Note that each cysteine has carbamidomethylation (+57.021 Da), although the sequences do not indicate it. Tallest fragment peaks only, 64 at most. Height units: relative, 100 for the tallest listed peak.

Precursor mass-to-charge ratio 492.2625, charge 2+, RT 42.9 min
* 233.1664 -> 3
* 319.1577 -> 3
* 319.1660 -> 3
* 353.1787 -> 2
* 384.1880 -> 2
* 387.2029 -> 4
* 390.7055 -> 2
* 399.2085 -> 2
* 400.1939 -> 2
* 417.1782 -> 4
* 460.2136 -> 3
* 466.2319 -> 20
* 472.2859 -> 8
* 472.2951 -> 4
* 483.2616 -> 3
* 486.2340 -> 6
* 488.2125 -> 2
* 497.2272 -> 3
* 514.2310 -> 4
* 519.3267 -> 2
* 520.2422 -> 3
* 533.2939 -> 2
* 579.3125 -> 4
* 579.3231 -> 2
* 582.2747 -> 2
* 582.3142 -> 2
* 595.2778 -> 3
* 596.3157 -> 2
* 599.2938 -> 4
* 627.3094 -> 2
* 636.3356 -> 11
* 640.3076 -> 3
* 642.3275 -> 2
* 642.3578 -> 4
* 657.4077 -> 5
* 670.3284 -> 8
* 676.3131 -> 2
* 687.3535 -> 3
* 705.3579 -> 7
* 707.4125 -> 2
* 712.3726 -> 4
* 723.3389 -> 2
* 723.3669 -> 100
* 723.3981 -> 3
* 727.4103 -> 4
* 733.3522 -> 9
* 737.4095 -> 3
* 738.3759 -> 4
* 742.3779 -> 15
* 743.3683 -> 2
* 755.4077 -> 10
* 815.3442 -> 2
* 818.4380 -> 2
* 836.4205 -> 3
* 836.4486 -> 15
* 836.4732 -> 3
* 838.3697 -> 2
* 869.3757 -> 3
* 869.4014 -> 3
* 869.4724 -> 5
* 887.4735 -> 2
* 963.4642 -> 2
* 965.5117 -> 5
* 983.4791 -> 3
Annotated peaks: 723.37 -> y7 | 466.23 -> y4 | 836.45 -> y8 | 636.34 -> y6 | 705.36 -> y7-H2O | 387.20 -> b4-H2O | 579.31 -> y5 | 483.26 -> prec-H2O(2+) | 233.17 -> a2 | 319.16 -> y3 | 353.18 -> y7-H2O(2+) | 818.44 -> y8-H2O
Best candidate: FLSGIFDGK, 0.99
Mods: none | Intensity explained: 48% | Bond coverage: 6 of 8 | Precursor neutral mass: 982.510 Da

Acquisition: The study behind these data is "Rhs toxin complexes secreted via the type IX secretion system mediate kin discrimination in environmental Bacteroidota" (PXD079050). The material is from Chryseobacterium nematophagum. Experimental condition: material: culture supernatant (secreted proteins); time: overnight culture; extract: TCA precipitation. The enzyme used for digestion was trypsin. Spectra from timsTOF HT.